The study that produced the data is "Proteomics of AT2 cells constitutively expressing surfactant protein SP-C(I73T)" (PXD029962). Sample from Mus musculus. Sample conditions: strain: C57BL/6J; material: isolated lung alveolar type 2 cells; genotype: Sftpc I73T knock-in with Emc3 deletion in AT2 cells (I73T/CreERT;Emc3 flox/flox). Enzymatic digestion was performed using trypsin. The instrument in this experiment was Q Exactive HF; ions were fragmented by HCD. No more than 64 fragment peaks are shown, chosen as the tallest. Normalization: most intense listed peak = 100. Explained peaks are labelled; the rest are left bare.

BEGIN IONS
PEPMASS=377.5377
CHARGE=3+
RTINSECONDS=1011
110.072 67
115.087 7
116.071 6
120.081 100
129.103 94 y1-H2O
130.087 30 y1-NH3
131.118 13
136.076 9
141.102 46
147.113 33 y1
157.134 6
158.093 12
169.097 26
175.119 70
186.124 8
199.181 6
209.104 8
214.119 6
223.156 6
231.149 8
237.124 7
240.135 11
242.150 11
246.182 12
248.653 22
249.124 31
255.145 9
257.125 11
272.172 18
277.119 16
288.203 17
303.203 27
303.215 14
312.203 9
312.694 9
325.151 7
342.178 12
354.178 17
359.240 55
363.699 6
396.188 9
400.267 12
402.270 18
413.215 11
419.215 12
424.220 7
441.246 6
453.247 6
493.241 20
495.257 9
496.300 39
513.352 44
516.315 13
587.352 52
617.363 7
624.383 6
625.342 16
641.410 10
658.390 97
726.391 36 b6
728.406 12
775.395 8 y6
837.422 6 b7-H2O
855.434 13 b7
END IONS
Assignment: EILLQEEEK - 0.55; or EPPYGADILR - 0.10
The evidence is split between these peptides.
Observed mass: 1129.591 Da